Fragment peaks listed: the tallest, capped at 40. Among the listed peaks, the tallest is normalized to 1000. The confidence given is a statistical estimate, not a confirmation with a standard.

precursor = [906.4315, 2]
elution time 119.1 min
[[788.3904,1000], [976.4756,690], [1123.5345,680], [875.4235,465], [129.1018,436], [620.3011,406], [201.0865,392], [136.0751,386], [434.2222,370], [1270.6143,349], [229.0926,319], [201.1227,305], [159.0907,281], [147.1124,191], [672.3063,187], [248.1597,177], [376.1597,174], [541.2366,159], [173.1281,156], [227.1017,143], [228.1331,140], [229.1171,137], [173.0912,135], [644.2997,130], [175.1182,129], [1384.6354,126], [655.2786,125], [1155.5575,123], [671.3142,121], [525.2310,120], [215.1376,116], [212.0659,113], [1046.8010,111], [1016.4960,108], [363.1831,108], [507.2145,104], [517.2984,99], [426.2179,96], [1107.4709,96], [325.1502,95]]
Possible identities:
1. EAINNFFTSPAWADTK (99%)
Molecular formula: C83H118N20O26; Calculated monoisotopic mass: 1810.8526 Da; Cleavages seen: 12 of 15; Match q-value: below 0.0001; Species: Mytilus edulis
What each peak is:
m/z 147.1124: y1
m/z 248.1597: y2
m/z 363.1831: y3
m/z 434.2222: y4
m/z 620.3011: y5
m/z 788.3904: y7
m/z 875.4235: y8
m/z 976.4756: y9
m/z 1123.5345: y10
m/z 1270.6143: y11
m/z 1384.6354: y12
m/z 201.0865: b2
m/z 129.1018: y1-H2O
m/z 525.2310: b5-NH3
m/z 671.3142: b6-H2O
m/z 173.0912: a2
m/z 228.1331: internal IN
m/z 229.0926: internal NN
m/z 376.1597: internal NNF
m/z 541.2366: internal PAWAD
m/z 159.0907: imm. W

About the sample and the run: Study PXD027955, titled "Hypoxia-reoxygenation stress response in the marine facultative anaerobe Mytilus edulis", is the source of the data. organism=Mytilus edulis. The sample: material: digestive gland mitochondria; extract: phosphoprotein enrichment; treatment: hypoxia-reoxygenation (10 min anoxia, 15 min reoxygenation). Cleavage enzyme: trypsin. Acquired on Q Exactive.